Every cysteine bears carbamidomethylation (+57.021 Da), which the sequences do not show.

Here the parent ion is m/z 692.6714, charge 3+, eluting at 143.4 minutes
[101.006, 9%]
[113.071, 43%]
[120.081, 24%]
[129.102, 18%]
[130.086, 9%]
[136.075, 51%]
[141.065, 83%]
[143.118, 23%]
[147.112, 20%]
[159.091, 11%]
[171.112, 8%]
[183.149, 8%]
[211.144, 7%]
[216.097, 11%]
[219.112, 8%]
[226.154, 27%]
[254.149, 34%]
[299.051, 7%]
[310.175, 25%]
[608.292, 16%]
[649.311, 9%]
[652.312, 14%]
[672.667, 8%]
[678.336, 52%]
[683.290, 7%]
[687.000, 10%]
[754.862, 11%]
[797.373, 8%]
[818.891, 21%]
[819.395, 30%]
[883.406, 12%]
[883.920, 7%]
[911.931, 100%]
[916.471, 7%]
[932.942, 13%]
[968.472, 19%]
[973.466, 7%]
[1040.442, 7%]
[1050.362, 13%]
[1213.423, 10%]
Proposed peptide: [Carbamyl]-PIWQRPSKEVEEDEYK
Confidence: very high
Modified residues: carbamylation on the N-terminus; Formula: C92H138N24O31; Matched intensity: 68%; Backbone bonds with an ion: 9 of 15; From protein: Endoplasmin (HSP90B1, P14625); Protein positions: 341-356; Organism: Homo sapiens; Neutral mass: 2074.992 Da; Order taken from the database: R5-K8, E9-E11, E12-D13
Ion assignments: y1 at 147.112, y2 at 310.175, y5 at 683.290, y8 at 1040.442, y12^2 at 754.862, y13^2 at 818.891, y14^2 at 911.931, y14^3 at 608.292, y15^2 at 968.472, b1 at 141.065, b2 at 254.149, b13^2 at 819.395, b14^2 at 883.920, y1-H2O at 129.102, y1-NH3 at 130.086, a1 at 113.071, a2 at 226.154, precursor-NH3^3 at 687.000, Imm-Y at 136.075, Imm-W at 159.091

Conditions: The sample was prepared from Homo sapiens. Sample conditions: material: cells; strain: 143B.TK- and its rho0 derivative (mixed); method: SILAC labelling, Q Exactive; silac mix: rho0 cells versus parental 143B.TK- cells; fraction: pH 4. The proteins underwent trypsin digestion. Fragmentation | HCD.